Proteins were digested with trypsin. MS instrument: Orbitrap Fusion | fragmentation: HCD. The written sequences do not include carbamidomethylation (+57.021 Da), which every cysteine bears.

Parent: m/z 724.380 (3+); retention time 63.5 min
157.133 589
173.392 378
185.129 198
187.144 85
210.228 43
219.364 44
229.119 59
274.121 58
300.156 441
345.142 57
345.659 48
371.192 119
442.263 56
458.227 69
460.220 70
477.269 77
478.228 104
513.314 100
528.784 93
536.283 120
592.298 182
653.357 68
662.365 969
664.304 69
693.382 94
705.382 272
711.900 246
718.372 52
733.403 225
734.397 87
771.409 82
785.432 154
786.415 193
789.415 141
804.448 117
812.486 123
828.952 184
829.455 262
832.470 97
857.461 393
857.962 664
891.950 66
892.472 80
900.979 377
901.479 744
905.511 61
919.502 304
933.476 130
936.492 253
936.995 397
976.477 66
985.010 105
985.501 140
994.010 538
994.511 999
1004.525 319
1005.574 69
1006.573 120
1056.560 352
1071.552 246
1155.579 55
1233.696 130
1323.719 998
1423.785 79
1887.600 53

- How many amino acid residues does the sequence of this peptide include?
  Residue count: 22.

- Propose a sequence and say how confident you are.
  - AIDASGSFVPAVHSVGYPLAGR, 99%

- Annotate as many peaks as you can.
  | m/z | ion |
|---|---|
| 513.314 | y5 |
| 733.403 | y7 |
| 832.470 | y8 |
| 919.502 | y9 |
| 1056.560 | y10 |
| 528.784 | y10++ |
| 1323.719 | y13 |
| 662.365 | y13++ |
| 711.900 | y14++ |
| 785.432 | y15++ |
| 828.952 | y16++ |
| 857.461 | y17++ |
| 900.979 | y18++ |
| 936.492 | y19++ |
| 994.010 | y20++ |
| 185.129 | b2 |
| 300.156 | b3 |
| 371.192 | b4 |
| 458.227 | b5 |
| 653.357 | y13-H2O++ |
| 892.472 | y18-NH3++ |
| 985.010 | y20-H2O++ |
| 985.501 | y20-NH3++ |
| 157.133 | a2 |
| 718.372 | precursor-H2O+++ |
| 229.119 | int ID |
| 829.455 | y16++ isotope |
| 857.962 | y17++ isotope |
| 901.479 | y18++ isotope |
| 936.995 | y19++ isotope |
| 994.511 | y20++ isotope |